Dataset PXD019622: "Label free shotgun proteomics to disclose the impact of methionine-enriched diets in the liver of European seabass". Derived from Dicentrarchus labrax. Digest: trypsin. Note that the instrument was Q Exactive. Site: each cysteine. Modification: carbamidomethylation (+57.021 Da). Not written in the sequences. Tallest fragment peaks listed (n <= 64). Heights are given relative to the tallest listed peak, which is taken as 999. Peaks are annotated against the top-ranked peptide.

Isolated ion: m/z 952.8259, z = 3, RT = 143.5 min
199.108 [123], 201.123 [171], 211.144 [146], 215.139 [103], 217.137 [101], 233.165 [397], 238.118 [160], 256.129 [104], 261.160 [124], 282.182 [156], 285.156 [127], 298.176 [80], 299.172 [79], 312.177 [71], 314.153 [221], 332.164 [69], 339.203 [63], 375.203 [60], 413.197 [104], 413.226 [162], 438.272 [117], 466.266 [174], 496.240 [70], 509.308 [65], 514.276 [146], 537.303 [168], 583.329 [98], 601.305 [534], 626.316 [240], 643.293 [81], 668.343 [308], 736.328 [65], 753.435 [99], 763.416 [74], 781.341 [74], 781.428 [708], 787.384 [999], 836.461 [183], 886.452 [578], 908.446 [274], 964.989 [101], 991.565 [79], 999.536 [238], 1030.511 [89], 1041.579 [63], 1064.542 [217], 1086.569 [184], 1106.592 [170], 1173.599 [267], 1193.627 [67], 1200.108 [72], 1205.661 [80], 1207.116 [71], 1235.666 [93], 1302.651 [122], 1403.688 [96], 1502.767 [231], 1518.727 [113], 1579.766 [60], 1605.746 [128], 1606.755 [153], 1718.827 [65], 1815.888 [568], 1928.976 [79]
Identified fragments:
199.108 internal-PT
201.123 internal-LS
211.144 internal-LP
233.165 a2
238.118 internal-PTG-H2O
256.129 internal-PTG
261.160 b2
282.182 internal-PIA
298.176 internal-PLS
312.177 y2
339.203 internal-GPIA
413.226 y3
466.266 internal-PTGPI
514.276 y4
537.303 internal-PTGPIA
601.305 y5
643.293 internal-PLSDTE
787.384 y6
886.452 y7
908.446 y16²⁺
964.989 y17²⁺
999.536 y8
1030.511 y18²⁺
1041.579 b10
1086.569 y9
1173.599 y10
1302.651 y11
1403.688 y12
1518.727 y13
1605.746 y14
1606.755 y14 13C
1718.827 y15
1815.888 y16
1928.976 y17
Ranking:
1. FLPTGPIAMLPLSDTESSLVWSTTHR [99%]
Elemental formula: C129H202N32O39S
Error: +1.1 ppm
Share of listed intensity explained: 63%
Species: Dicentrarchus labrax
Observed mass: 2855.456 Da